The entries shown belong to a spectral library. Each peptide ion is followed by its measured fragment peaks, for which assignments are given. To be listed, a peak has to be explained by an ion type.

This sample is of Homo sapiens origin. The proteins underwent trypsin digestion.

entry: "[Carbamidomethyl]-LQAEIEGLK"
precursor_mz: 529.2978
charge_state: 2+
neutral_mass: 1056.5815
masses: [260.194, 299.169, 300.153, 317.216, 370.202, 372.178, 428.246, 446.261, 471.257, 499.252, 559.346, 670.383, 671.362, 688.387, 723.367, 741.381, 741.417, 759.425, 869.475, 870.455, 887.485]
heights: [2, 7, 7, 20, 2, 2, 4, 22, 3, 6, 17, 3, 2, 25, 2, 5, 4, 100, 5, 34, 31]
ion: ["y2", "b2", "internal-IEG", "y3", "b3", "internal-EIE", "y4-H2O", "y4", "a4", "b4", "y5", "y6-H2O", "y6-NH3", "y6", "b6-H2O", "b6", "y7-H2O", "y7", "y8-H2O", "y8-NH3", "y8"]
P(correct): 90%